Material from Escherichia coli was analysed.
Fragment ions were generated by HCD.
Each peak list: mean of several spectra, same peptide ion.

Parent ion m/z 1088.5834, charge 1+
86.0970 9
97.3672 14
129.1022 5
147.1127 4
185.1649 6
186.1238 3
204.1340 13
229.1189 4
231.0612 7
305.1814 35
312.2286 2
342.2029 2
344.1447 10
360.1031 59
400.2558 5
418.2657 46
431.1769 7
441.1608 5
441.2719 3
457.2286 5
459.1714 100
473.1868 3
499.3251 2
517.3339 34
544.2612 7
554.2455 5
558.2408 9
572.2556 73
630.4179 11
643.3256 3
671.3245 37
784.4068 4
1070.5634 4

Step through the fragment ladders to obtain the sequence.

At charge 1+, a precursor m/z of 1088.5834 gives a neutral mass of 1087.576 Da.

We read the y series from the C-terminus, starting from water plus a proton (19.018):
y1 147.1127: +128.0949 = K
y2 204.1340: +57.0213 = G
y3 305.1814: +101.0474 = T
y4 418.2657: +113.0843 = L/I
y5 517.3339: +99.0682 = V
y6 630.4179: +113.0840 = L/I
Step from the last y ion to MH+: 458.17 = a stretch of undetermined residues

From a start of one proton (1.007), the b ions read from the N-terminal end:
b2 231.0612: +230.0539 = a gap consistent with D + D
b3 360.1031: +129.0419 = E
b4 459.1714: +99.0683 = V
b5 572.2556: +113.0842 = L/I
b6 671.3245: +99.0689 = V
b7 784.4068: +113.0823 = L/I
Mass difference, last b ion to MH+ minus H2O: 286.17 = a stretch of undetermined residues

What the steps support is [230.0539]EVLVLTGK; they leave the rest open. Read L as L or I.

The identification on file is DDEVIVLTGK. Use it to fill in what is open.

230.0539 = DD (calculated 230.054)
Calculated mass 1087.576 Da; observed 1087.576 Da.

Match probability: 99%
Ions assigned: 86.0970 -> imm L/I, 129.1022 -> y1-H2O, 147.1127 -> y1, 186.1238 -> y2-H2O, 204.1340 -> y2, 229.1189 -> internal EV, 231.0612 -> b2, 305.1814 -> y3, 312.2286 -> internal VIV, 342.2029 -> internal EVI, 344.1447 -> internal DEV, 360.1031 -> b3, 400.2558 -> y4-H2O, 418.2657 -> y4, 431.1769 -> a4, 441.2719 -> internal EVIV, 457.2286 -> internal DEVI, 459.1714 -> b4, 499.3251 -> y5-H2O, 517.3339 -> y5, 544.2612 -> a5, 554.2455 -> b5-H2O, 572.2556 -> b5, 630.4179 -> y6, 643.3256 -> a6, 671.3245 -> b6, 784.4068 -> b7, 1070.5634 -> p-H2O